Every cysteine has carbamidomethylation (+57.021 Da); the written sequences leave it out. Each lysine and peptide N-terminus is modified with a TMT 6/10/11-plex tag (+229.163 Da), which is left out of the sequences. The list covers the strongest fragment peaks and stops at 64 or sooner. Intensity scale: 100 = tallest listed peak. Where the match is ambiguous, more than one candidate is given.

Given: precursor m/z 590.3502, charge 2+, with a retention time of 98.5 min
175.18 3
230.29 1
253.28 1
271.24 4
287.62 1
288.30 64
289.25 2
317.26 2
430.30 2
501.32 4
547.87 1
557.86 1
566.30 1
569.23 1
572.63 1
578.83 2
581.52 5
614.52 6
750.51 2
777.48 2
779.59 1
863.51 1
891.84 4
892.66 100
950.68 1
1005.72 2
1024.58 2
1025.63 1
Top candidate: SIAIYDLR 99%
Formula: C51[13C]4H91N12[15N]O15 | Calculated mass: 1178.6862 Da | Intensity explained: 89% | Backbone bonds with an ion: 7 of 7 | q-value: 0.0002 | Organism: Paratrimastix pyriformis
Peaks accounted for:
ion	m/z
y1	175.18
y2-NH3	271.24
y2	288.30
b1	317.26
b2	430.30
b3	501.32
parent-H2O^2	581.52
b4	614.52
b5	777.48
b6	892.66
b7	1005.72

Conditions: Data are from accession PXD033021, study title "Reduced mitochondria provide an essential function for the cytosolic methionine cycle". Sample: Paratrimastix pyriformis. Proteins were cut into peptides with trypsin. Run on Orbitrap Fusion, fragmented with CID. Fragment masses are of low resolution, good to about 0.5 m/z.